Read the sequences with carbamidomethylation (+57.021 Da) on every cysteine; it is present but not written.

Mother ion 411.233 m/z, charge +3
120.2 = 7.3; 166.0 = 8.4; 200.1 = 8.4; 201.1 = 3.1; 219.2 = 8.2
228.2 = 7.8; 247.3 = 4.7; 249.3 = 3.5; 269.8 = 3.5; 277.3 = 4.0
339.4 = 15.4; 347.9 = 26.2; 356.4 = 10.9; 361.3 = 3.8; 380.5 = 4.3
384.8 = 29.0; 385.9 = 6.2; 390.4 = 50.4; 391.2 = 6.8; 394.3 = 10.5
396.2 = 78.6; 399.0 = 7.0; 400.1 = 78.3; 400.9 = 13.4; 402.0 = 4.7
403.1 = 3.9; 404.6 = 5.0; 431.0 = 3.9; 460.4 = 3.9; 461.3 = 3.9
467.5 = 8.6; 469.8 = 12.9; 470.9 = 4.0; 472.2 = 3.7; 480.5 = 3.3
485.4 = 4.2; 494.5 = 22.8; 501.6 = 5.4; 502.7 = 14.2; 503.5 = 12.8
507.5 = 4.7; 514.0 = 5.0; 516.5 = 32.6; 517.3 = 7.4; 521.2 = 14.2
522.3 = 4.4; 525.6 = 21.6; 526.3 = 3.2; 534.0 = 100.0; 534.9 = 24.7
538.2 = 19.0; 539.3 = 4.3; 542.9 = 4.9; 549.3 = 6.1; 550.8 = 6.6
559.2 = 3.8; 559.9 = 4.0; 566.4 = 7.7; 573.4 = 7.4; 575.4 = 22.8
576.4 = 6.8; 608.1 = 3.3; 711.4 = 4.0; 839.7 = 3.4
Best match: NLKPIKPM[Oxidation]QF
Reliability: 99%
Molecular formula: C57H94N14O14S; Calculated mass: 1230.6795 Da; Intensity explained: 45%; Organism: Mus musculus; Termini: one end was not made by the enzyme; Order taken from the database: N1-L2, K3-P4
Annotated peaks:
- 166.0: y1
- 538.2: y4
- 390.4: y6^2
- 502.7: y8^2
- 228.2: b2
- 566.4: b5
- 347.9: b6^2
- 396.2: b7^2
- 469.8: b8^2
- 534.0: b9^2
- 521.2: y4-NH3
- 200.1: a2
- 356.4: b3 or b9^3
- 120.2: Imm-F
- 522.3: y4-NH3 M+1
- 539.3: y4 M+1

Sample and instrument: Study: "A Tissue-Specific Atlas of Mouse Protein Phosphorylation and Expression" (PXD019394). Species sampled: Mus musculus. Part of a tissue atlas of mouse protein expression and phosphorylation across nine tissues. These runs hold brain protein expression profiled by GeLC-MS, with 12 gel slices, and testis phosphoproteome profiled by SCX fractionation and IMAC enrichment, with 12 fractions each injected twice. Conditions of this sample: run type: fraction series; material: brain; extract: whole proteome, in-gel tryptic digest; fraction: 10. Protease used: trypsin. MS instrument: LTQ Orbitrap | fragmentation: CID. Expect fragment mass errors of up to 0.5 m/z.